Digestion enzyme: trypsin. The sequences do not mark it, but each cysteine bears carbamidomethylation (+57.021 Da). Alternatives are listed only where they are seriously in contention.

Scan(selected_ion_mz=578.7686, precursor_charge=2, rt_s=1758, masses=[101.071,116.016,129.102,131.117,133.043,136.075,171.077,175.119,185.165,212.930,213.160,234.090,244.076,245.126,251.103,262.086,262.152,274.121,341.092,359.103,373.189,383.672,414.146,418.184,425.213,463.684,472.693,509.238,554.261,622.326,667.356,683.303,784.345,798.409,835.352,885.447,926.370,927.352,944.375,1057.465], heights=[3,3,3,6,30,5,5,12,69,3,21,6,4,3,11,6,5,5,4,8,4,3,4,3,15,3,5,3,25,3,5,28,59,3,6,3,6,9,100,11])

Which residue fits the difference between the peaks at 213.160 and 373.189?
Delta = 160.029; match: cysteine (C) with carbamidomethylation (residue mass 160.031).

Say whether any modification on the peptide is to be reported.
The answer is no.

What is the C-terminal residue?
Arginine, symbol R.

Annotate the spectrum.
* 175.119 = y1
* 262.152 = y2
* 425.213 = y3
* 554.261 = y4
* 683.303 = y5
* 784.345 = y6
* 944.375 = y7
* 472.693 = y7++
* 1057.465 = y8
* 213.160 = b2
* 373.189 = b3
* 245.126 = y2-NH3
* 383.672 = y6-H2O++
* 926.370 = y7-H2O
* 927.352 = y7-NH3
* 463.684 = y7-H2O++
* 185.165 = a2
* 234.090 = internal-CT-CO
* 244.076 = internal-CT-H2O
* 251.103 = internal-YS
* 262.086 = internal-CT
* 274.121 = internal-LC
* 133.043 = C(cam) immonium
* 136.075 = Y immonium

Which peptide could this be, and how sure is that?
VLCTEEYSR, probability 0.99

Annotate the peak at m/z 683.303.
The m/z 683.303 peak is y5, meaning the last 5 residues (EEYSR), charge 1+.

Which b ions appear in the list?
b2 and b3.

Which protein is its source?
Netrin-G2 (Ntng2, Q8R4F1, Mus musculus), residues 193 to 201; it is shared, with other genes numbering 1.

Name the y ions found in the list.
y1, y2, y3, y4, y5, y6, y7 and y8.